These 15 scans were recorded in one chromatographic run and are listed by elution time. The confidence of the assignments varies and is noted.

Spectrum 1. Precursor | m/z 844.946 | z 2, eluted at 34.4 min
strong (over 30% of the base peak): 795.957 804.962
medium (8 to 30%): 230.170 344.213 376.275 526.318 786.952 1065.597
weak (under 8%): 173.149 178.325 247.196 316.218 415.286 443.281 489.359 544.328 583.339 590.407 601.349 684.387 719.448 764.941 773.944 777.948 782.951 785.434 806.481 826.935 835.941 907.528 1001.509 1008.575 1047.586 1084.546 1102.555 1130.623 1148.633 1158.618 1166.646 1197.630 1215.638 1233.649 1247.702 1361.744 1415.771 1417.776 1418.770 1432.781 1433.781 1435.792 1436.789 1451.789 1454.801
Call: [TMT6plex]-NVT[Phospho]GTTSETIK[TMT6plex]
Estimated probability: 0.60
Alternative assignments: [TMT6plex]-NVTGT[Phospho]TSETIK[TMT6plex] (prob. 0.35)
Species: Mus musculus
Precursor neutral mass: 1687.877 Da
Labelled peaks under the best match: 230.170 is cleaved tag, 316.218 is a1, 344.213 is b1, 376.275 is y1, 415.286 is a2, 443.281 is b2, 489.359 is y2, 526.318 is b3-H3PO4, 583.339 is b4-H3PO4, 590.407 is y3, 684.387 is b5-H3PO4, 719.448 is y4, 785.434 is b6-H3PO4, 795.957 is parent-H3PO4^2, 806.481 is y5, 835.941 is parent-H2O^2, 907.528 is y6, 1001.509 is b8-H3PO4, 1008.575 is y7, 1047.586 is y8-H2O, 1065.597 is y8, 1102.555 is b9-H3PO4, 1148.633 is y9-H3PO4, 1215.638 is b10-H3PO4, 1247.702 is y10-H3PO4

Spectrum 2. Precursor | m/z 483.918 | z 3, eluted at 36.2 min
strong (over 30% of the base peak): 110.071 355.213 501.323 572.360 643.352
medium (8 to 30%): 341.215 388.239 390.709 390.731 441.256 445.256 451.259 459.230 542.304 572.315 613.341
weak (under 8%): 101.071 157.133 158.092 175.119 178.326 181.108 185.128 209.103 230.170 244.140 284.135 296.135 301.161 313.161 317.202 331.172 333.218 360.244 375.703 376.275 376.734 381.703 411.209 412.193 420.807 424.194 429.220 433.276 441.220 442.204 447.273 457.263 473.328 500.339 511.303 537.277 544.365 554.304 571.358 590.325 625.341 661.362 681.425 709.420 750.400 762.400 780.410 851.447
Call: [TMT6plex]-SALAHALQSS[Phospho]R
Estimated probability: 0.80
Alternative assignments: [TMT6plex]-SALAHALQS[Phospho]SR (prob. 0.20)
Species: Mus musculus
Precursor neutral mass: 1448.732 Da
Labelled peaks under the best match: 101.071 is imm Q, 110.071 is imm H, 157.133 is int. AL-CO, 158.092 is y1-NH3, 175.119 is y1, 181.108 is int. AH-CO, 185.128 is int. AL, 209.103 is int. AH, 230.170 is cleaved tag, 244.140 is y2-H3PO4, 317.202 is b1, 331.172 is y3-H3PO4, 355.213 is b5^2, 360.244 is a2, 388.239 is b2, 390.709 is y7-H3PO4^2, 390.731 is b6^2, 447.273 is b7^2, 451.259 is parent-H3PO4^3, 459.230 is y4-H3PO4, 473.328 is a3, 501.323 is b3, 511.303 is b8^2, 544.365 is a4, 572.315 is y5-H3PO4, 572.360 is b4, 643.352 is y6-H3PO4, 681.425 is a5, 709.420 is b5, 780.410 is y7-H3PO4, 851.447 is y8-H3PO4

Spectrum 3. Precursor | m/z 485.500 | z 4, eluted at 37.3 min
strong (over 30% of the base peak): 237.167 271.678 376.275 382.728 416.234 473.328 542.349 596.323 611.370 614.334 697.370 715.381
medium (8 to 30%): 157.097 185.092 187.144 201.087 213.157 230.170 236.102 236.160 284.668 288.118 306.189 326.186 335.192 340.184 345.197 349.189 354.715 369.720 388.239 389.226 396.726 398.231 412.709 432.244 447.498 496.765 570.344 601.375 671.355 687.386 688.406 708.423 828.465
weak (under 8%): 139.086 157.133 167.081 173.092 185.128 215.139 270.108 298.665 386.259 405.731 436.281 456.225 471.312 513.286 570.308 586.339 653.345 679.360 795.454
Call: [TMT6plex]-DAPTTLAESPSS[Phospho]PK[TMT6plex]
Estimated probability: 0.98
Mods: a TMT 6/10/11-plex tag on the N-terminus, phosphorylation on S12 and a TMT 6/10/11-plex tag on K14
Cleavages seen: 10 of 13
Species: Mus musculus
Precursor neutral mass: 1937.971 Da
Labelled peaks: 157.097 is int. SP-CO, 157.133 is int. LA-CO, 167.081 is int. SP-H2O, 173.092 is int. AE-CO, 185.092 is int. SP, 185.128 is int. LA, 187.144 is int. TL-CO, 201.087 is int. AE, 215.139 is int. TL, 230.170 is cleaved tag, 237.167 is y2^2, 270.108 is int. AES-H2O, 271.678 is y3-H3PO4^2, 288.118 is int. AES, 345.197 is b1, 376.275 is y1, 388.239 is a2, 412.709 is y5^2, 416.234 is b2, 456.225 is y6^2, 473.328 is y2, 513.286 is b3, 542.349 is y3-H3PO4, 586.339 is a4, 596.323 is b4-H2O, 614.334 is b4, 687.386 is a5, 697.370 is b5-H2O, 715.381 is b5, 828.465 is b6

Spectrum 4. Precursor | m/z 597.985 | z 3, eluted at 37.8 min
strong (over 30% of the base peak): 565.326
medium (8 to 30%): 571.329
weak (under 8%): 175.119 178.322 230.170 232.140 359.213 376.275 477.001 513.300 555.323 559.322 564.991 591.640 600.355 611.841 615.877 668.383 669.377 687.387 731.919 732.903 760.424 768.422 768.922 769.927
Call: [TMT6plex]-ELGASVSK[TMT6plex]YS[Phospho]GR
Estimated probability: 0.80
Alternative assignments: [TMT6plex]-ELGASVS[Phospho]K[TMT6plex]YSGR (prob. 0.10); [TMT6plex]-ELGAS[Phospho]VSK[TMT6plex]YSGR (prob. 0.05)
Species: Mus musculus
Precursor neutral mass: 1790.933 Da
Labelled peaks under the best match: 175.119 is y1, 230.170 is cleaved tag, 232.140 is y2, 359.213 is b1, 565.326 is parent-H3PO4^3, 600.355 is b4, 611.841 is y10-H3PO4^2, 615.877 is b8^2, 668.383 is y11-H3PO4^2, 669.377 is b5-H2O, 687.387 is b5, 731.919 is b10-H3PO4^2, 760.424 is b11-H3PO4^2

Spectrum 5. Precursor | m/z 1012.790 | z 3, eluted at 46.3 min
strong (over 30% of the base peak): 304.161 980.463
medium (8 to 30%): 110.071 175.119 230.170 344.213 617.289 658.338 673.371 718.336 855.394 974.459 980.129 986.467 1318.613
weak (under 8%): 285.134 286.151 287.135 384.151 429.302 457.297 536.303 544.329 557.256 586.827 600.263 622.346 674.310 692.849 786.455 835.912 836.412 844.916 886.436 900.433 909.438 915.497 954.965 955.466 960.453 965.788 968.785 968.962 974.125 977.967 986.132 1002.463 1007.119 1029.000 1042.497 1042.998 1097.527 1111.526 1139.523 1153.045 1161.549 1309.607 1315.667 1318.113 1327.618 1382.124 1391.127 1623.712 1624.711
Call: [TMT6plex]-NLSELEREDS[Phospho]TANEHFHTPTDER
Estimated probability: 0.95
Alternative assignments: [TMT6plex]-NLSELEREDST[Phospho]ANEHFHTPTDER (prob. 0.05)
Mods: a TMT 6/10/11-plex tag on the N-terminus and phosphorylation on S10
Cleavages seen: 15 of 22
Precursor neutral mass: 3035.348 Da
Labelled peaks under the best match: 110.071 is imm H, 175.119 is y1, 230.170 is cleaved tag, 285.134 is int. HF, 286.151 is y2-H2O, 287.135 is y2-NH3, 304.161 is y2, 344.213 is b1, 429.302 is a2, 457.297 is b2, 536.303 is b7^2, 544.329 is b3, 600.263 is y5-NH3, 617.289 is y5, 658.338 is b9^2, 673.371 is b4, 692.849 is b10-H3PO4^2, 718.336 is y6, 786.455 is b5, 835.912 is b13-H3PO4^2, 836.412 is b13-H3PO4^2 isotope, 855.394 is y7, 900.433 is b14-H3PO4^2, 915.497 is b6, 968.962 is b15-H3PO4^2, 980.129 is parent-H3PO4^3, 1002.463 is y8, 1007.119 is parent-NH3^3, 1042.497 is b16-H3PO4^2, 1042.998 is b16-H3PO4^2 isotope, 1139.523 is y9, 1161.549 is b18-H3PO4^2, 1315.667 is b9, 1318.113 is b21-H3PO4^2, 1623.712 is y14-H3PO4, 1624.711 is y14-H3PO4 isotope

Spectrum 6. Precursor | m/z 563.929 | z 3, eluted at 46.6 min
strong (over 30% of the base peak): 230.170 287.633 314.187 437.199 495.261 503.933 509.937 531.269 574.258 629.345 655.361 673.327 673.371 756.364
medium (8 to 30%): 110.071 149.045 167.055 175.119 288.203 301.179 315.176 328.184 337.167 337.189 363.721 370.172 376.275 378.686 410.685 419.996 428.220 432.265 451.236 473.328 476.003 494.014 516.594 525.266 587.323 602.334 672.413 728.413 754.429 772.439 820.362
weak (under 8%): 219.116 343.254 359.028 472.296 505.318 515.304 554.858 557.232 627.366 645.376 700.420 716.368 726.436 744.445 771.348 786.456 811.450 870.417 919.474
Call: [TMT6plex]-TTT[Phospho]SAVM[Oxidation]VHC[Methylthio]LR
Estimated probability: 0.45
Alternative assignments: [TMT6plex]-TTTS[Phospho]AVM[Oxidation]VHC[Methylthio]LR (prob. 0.40); [TMT6plex]-T[Phospho]TTSAVM[Oxidation]VHC[Methylthio]LR (prob. 0.15)
Species: Mus musculus
Precursor neutral mass: 1688.765 Da
Labelled peaks under the best match: 110.071 is imm H, 175.119 is y1, 230.170 is cleaved tag, 287.633 is y4^2, 288.203 is y2, 337.167 is y5^2, 378.686 is y6-CH4SO^2, 410.685 is y6^2, 432.265 is b2, 437.199 is y3, 515.304 is b3-H3PO4, 531.269 is parent-H3PO4^3, 557.232 is y4-NH3, 574.258 is y4, 602.334 is b4-H3PO4, 673.327 is y5, 673.371 is b5-H3PO4, 756.364 is y6-CH4SO, 771.348 is b5, 772.439 is b6-H3PO4, 820.362 is y6, 870.417 is b6, 919.474 is b7-H3PO4

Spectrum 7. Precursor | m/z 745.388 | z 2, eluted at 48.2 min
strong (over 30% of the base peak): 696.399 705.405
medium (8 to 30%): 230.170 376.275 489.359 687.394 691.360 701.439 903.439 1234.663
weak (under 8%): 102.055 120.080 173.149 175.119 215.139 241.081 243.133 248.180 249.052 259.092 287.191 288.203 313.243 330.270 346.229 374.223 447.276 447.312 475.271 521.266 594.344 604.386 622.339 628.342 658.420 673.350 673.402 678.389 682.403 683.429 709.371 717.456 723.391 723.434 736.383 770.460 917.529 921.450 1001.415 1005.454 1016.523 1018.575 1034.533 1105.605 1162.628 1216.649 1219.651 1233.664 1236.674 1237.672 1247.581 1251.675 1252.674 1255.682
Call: [TMT6plex]-GSTFS[Phospho]PDLK[TMT6plex]
Estimated probability: 0.99
Mods: a TMT 6/10/11-plex tag on the N-terminus, phosphorylation on S5 and a TMT 6/10/11-plex tag on K9
Cleavages seen: 8 of 8
Precursor neutral mass: 1488.761 Da
Labelled peaks: 120.080 is imm F, 230.170 is cleaved tag, 287.191 is b1, 346.229 is a2, 374.223 is b2, 376.275 is y1, 447.276 is a3, 475.271 is b3, 489.359 is y2, 594.344 is a4, 604.386 is y3, 622.339 is b4, 683.429 is y4-H2O, 691.360 is b5-H3PO4, 696.399 is parent-H3PO4^2, 701.439 is y4, 736.383 is parent-H2O^2, 770.460 is y5-H3PO4, 903.439 is b7-H3PO4, 917.529 is y6-H3PO4, 1001.415 is b7, 1016.523 is b8-H3PO4, 1018.575 is y7-H3PO4, 1105.605 is y8-H3PO4

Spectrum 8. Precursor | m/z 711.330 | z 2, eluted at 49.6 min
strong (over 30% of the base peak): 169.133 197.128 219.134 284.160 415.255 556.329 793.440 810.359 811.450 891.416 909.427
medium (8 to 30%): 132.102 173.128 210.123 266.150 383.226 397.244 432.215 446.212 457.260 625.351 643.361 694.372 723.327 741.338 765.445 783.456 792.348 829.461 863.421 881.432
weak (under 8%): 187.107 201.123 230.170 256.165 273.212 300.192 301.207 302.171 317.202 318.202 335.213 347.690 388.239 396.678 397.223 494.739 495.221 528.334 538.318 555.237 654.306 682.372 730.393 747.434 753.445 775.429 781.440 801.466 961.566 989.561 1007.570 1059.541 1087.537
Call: [TMT6plex]-ASS[Phospho]VSS[Phospho]VPVSI
Estimated probability: 0.95
Mods: a TMT 6/10/11-plex tag on the N-terminus, phosphorylation on S3 and phosphorylation on S6
Cleavages seen: 9 of 10
Species: Mus musculus
Precursor neutral mass: 1420.645 Da
Labelled peaks: 132.102 is y1, 201.123 is y2-H2O, 219.134 is y2, 230.170 is cleaved tag, 266.150 is int. PVS-H2O, 273.212 is a1, 284.160 is int. PVS, 300.192 is y3-H2O, 301.207 is b1, 318.202 is y3, 383.226 is int. VPVS, 388.239 is b2, 397.244 is y4-H2O, 415.255 is y4, 457.260 is b3-H3PO4, 555.237 is b3, 556.329 is b4-H3PO4, 643.361 is b5-H3PO4, 654.306 is b4, 723.327 is b5-H2O, 741.338 is b5, 810.359 is b6-H3PO4, 909.427 is b7-H3PO4

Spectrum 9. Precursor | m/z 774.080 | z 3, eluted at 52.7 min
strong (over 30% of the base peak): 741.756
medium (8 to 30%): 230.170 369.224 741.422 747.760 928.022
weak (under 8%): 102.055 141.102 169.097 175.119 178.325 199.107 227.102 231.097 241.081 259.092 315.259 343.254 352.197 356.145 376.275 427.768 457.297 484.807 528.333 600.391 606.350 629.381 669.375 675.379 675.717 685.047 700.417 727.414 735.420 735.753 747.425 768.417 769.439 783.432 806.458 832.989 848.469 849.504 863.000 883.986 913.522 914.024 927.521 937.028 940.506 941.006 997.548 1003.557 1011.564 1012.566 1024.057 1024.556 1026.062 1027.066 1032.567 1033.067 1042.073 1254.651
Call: [TMT6plex]-LNATAS[Phospho]LEQDK[TMT6plex]IEPPR
Estimated probability: 0.99
Mods: a TMT 6/10/11-plex tag on the N-terminus, phosphorylation on S6 and a TMT 6/10/11-plex tag on K11
Cleavages seen: 10 of 15
Species: Mus musculus
Precursor neutral mass: 2319.218 Da
Labelled peaks: 102.055 is imm E, 175.119 is y1, 230.170 is cleaved tag, 315.259 is a1, 343.254 is b1, 352.197 is y3-NH3, 369.224 is y3, 457.297 is b2, 484.807 is y6^2, 528.333 is b3, 600.391 is int. K[TMT6plex]IE, 606.350 is y8^2, 629.381 is b4, 700.417 is b5, 727.414 is y10^2, 741.422 is parent-H3PO4^3, 769.439 is b6-H3PO4, 806.458 is b11-H3PO4^2, 863.000 is b12-H3PO4^2, 927.521 is b13-H3PO4^2, 928.022 is b13-H3PO4^2 isotope, 940.506 is y15-H3PO4^2, 941.006 is y15-H3PO4^2 isotope, 1011.564 is b8-H3PO4, 1254.651 is b10-H3PO4

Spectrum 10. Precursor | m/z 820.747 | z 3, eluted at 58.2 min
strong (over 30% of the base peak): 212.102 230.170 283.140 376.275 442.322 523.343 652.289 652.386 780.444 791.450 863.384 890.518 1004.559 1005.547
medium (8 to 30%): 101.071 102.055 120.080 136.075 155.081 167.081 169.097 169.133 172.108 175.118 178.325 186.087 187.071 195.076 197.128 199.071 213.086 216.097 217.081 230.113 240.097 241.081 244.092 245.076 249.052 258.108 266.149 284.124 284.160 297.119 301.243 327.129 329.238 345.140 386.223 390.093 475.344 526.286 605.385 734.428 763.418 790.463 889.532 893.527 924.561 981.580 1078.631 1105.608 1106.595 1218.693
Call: [TMT6plex]-SS[Phospho]PAPNPALAS[Phospho]PGPAQLQLVR
Estimated probability: 0.80
Alternative assignments: [TMT6plex]-S[Phospho]SPAPNPALAS[Phospho]PGPAQLQLVR (prob. 0.10)
Species: Mus musculus
Precursor neutral mass: 2459.219 Da
Labelled peaks under the best match: 101.071 is imm Q, 175.118 is y1, 230.170 is cleaved tag, 386.223 is b2-H3PO4, 652.289 is b4, 863.384 is b6, 924.561 is y8, 981.580 is y9, 1078.631 is y10, 1218.693 is y12-H3PO4

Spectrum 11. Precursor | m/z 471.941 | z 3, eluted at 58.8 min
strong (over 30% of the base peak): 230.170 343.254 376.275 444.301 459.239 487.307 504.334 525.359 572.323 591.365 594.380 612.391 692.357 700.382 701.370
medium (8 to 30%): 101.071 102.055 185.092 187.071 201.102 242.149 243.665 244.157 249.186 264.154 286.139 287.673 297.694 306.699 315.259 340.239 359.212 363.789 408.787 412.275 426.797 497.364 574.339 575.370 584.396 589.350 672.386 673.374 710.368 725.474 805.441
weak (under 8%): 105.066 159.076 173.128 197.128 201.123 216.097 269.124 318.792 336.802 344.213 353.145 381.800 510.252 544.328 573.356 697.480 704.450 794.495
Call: [TMT6plex]-LS[Phospho]LSLSQK[TMT6plex]
Estimated probability: 0.99
Mods: a TMT 6/10/11-plex tag on the N-terminus, phosphorylation on S2 and a TMT 6/10/11-plex tag on K8
Cleavages seen: 6 of 7
Species: Mus musculus
Precursor neutral mass: 1412.801 Da
Labelled peaks: 101.071 is imm Q, 173.128 is int. LS-CO, 201.123 is int. LS, 216.097 is int. SQ, 230.170 is cleaved tag, 244.157 is y2-NH3^2, 287.673 is y3-NH3^2, 315.259 is a1, 343.254 is b1, 344.213 is y4-NH3^2, 376.275 is y1, 412.275 is b2-H3PO4, 487.307 is y2-NH3, 504.334 is y2, 510.252 is b2, 525.359 is b3-H3PO4, 573.356 is y3-H2O, 574.339 is y3-NH3, 591.365 is y3, 612.391 is b4-H3PO4, 692.357 is b4-H2O, 704.450 is y4, 710.368 is b4, 725.474 is b5-H3PO4, 805.441 is b5-H2O

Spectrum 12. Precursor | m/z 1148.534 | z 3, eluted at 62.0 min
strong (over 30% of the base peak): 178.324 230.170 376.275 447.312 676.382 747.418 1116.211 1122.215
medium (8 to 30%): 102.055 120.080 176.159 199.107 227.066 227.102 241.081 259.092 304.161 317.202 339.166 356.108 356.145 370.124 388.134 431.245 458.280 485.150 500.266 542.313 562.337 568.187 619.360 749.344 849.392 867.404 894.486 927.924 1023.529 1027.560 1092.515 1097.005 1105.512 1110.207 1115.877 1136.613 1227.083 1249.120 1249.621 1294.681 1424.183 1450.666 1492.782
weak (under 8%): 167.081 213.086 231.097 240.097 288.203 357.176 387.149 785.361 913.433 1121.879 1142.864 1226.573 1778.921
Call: [TMT6plex]-SNS[Phospho]FSDEREFSAPSTPTGTLEFAGGDAK[TMT6plex]
Estimated probability: 0.65
Alternative assignments: [TMT6plex]-SNSFSDEREFS[Phospho]APSTPTGTLEFAGGDAK[TMT6plex] (prob. 0.15); [TMT6plex]-SNSFS[Phospho]DEREFSAPSTPTGTLEFAGGDAK[TMT6plex] (prob. 0.10)
Species: Mus musculus
Precursor neutral mass: 3442.580 Da
Labelled peaks under the best match: 102.055 is imm E, 120.080 is imm F, 199.107 is int. TP, 230.170 is cleaved tag, 317.202 is b1, 357.176 is int. APST, 376.275 is y1, 431.245 is b2, 447.312 is y2, 500.266 is b3-H3PO4, 562.337 is y3, 619.360 is y4, 676.382 is y5, 747.418 is y6, 749.344 is b11-H3PO4^2, 849.392 is b6-H3PO4, 894.486 is y7, 1023.529 is y8, 1105.512 is b19-H3PO4^2, 1115.877 is parent-H3PO4^3, 1116.211 is parent-H3PO4^3 isotope, 1136.613 is y9, 1142.864 is parent-NH3^3, 1226.573 is b21-H3PO4^2, 1227.083 is b21-H3PO4^2 isotope, 1249.120 is y22^2, 1249.621 is y22^2 isotope, 1294.681 is y11, 1492.782 is y13

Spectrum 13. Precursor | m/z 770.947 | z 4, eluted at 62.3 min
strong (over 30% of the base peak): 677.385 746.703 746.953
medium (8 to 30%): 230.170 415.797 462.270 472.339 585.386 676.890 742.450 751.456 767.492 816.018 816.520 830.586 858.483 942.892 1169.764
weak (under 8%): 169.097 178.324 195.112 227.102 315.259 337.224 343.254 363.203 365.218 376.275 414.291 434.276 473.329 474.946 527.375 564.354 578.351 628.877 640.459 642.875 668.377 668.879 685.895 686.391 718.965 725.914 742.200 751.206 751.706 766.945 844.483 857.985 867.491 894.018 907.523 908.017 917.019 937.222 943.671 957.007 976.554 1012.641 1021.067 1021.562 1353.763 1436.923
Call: [TMT6plex]-IAIITQREES[Phospho]PPPAVPEIPK[TMT6plex]K[TMT6plex]
Estimated probability: 0.90
Alternative assignments: [TMT6plex]-IAIIT[Phospho]QREESPPPAVPEIPK[TMT6plex]K[TMT6plex] (prob. 0.10)
Mods: a TMT 6/10/11-plex tag on the N-terminus, phosphorylation on S10, a TMT 6/10/11-plex tag on K20 and a TMT 6/10/11-plex tag on K21
Cleavages seen: 11 of 20
Species: Mus musculus
Precursor neutral mass: 3079.759 Da
Labelled peaks under the best match: 230.170 is cleaved tag, 315.259 is a1, 343.254 is b1, 363.203 is int. PPPA, 365.218 is int. PPAV, 376.275 is y1, 414.291 is b2, 415.797 is y3^2, 462.270 is int. PPPAV, 472.339 is y4^2, 527.375 is b3, 585.386 is y6^2, 640.459 is b4, 676.890 is b10-H3PO4^2, 718.965 is y9^2, 767.492 is y10^2, 816.018 is y11^2, 816.520 is y11^2 isotope, 830.586 is y3, 857.985 is b14-H3PO4^2, 907.523 is b15-H3PO4^2, 943.671 is y4, 1169.764 is y6, 1436.923 is y9

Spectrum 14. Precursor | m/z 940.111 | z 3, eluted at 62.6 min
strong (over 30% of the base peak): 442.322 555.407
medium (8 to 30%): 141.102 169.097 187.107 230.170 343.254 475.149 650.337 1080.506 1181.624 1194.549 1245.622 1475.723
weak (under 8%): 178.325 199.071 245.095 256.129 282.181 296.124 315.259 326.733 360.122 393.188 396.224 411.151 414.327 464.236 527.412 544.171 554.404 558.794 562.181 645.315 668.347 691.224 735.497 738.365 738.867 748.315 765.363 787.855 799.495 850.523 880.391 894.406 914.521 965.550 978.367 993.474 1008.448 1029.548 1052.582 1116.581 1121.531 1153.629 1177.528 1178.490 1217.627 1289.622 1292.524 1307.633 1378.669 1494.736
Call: [TMT6plex]-LVLPM[Oxidation]DDSEPALNSLDDTRHS[Phospho]PA
Estimated probability: 0.95
Mods: a TMT 6/10/11-plex tag on the N-terminus, oxidation on M5 and phosphorylation on S21
Cleavages seen: 13 of 22
Species: Mus musculus
Precursor neutral mass: 2817.311 Da
Labelled peaks: 169.097 is y2-H2O, 187.107 is y2, 230.170 is cleaved tag, 245.095 is int. PM[Oxidation], 256.129 is y3-H3PO4, 282.181 is int. PAL, 315.259 is a1, 343.254 is b1, 360.122 is int. PM[Oxidation]D, 393.188 is y4-H3PO4, 396.224 is int. PALN, 414.327 is a2, 442.322 is b2, 475.149 is int. PM[Oxidation]DD, 527.412 is a3, 555.407 is b3, 562.181 is int. PM[Oxidation]DDS, 650.337 is y6-H3PO4, 691.224 is int. PM[Oxidation]DDSE, 735.497 is b5-CH4SO, 738.365 is y14-H3PO4^2, 738.867 is y14-H3PO4^2 isotope, 748.315 is y6, 765.363 is y7-H3PO4, 799.495 is b5, 850.523 is b6-CH4SO, 880.391 is y8-H3PO4, 914.521 is b6, 965.550 is b7-CH4SO, 978.367 is y8, 993.474 is y9-H3PO4, 1029.548 is b7, 1052.582 is b8-CH4SO, 1080.506 is y10-H3PO4, 1116.581 is b8, 1178.490 is y10, 1181.624 is b9-CH4SO, 1194.549 is y11-H3PO4, 1217.627 is a9, 1245.622 is b9, 1292.524 is y11, 1307.633 is y12-H3PO4, 1378.669 is y13-H3PO4, 1475.723 is y14-H3PO4

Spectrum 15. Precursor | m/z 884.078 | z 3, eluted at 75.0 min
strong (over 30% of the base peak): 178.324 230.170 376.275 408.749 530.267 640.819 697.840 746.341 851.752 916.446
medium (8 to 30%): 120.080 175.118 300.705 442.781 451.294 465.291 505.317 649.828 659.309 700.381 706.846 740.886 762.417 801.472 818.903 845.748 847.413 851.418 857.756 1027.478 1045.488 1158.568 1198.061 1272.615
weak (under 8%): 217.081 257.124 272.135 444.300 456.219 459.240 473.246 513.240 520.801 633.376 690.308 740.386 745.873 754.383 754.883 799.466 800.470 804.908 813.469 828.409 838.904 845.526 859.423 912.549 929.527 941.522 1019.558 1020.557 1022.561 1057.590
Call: [TMT6plex]-TLRFS[Phospho]LC[Methylthio]SDNLEGISEGPSNR
Estimated probability: 0.98
Mods: a TMT 6/10/11-plex tag on the N-terminus, phosphorylation on S5 and methylthio (MMTS) blocking on C7
Cleavages seen: 12 of 20
Species: Mus musculus
Precursor neutral mass: 2649.212 Da
Labelled peaks: 120.080 is imm F, 175.118 is y1, 217.081 is int. SE, 230.170 is cleaved tag, 257.124 is y5-NH3^2, 272.135 is y2-NH3, 300.705 is b3^2, 408.749 is b5-H3PO4^2, 444.300 is b2, 456.219 is y4-NH3, 465.291 is b6-H3PO4^2, 473.246 is y4, 513.240 is y5-NH3, 530.267 is y5, 640.819 is b9-H3PO4^2, 659.309 is y6, 697.840 is b10-H3PO4^2, 746.341 is y7, 754.383 is b11-H3PO4^2, 754.883 is b11-H3PO4^2 isotope, 818.903 is b12-H3PO4^2, 847.413 is b13-H3PO4^2, 851.418 is parent-H3PO4^3, 859.423 is y8, 916.446 is y9, 1027.478 is y10-H2O, 1045.488 is y10, 1158.568 is y11, 1272.615 is y12

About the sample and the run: Species of origin: Mus musculus. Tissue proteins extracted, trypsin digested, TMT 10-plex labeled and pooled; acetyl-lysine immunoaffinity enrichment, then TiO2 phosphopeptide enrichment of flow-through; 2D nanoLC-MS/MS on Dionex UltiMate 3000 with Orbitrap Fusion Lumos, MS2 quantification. Experimental condition: strain: C57BL/6J; material: quadriceps muscle; extract: TiO2 phosphopeptide enrichment (acetyl-lysine flow-through); sex: female; mixed groups: young, aged, aged + Corylin, pooled reference. Digest: trypsin. The peptides were measured on Orbitrap Fusion Lumos.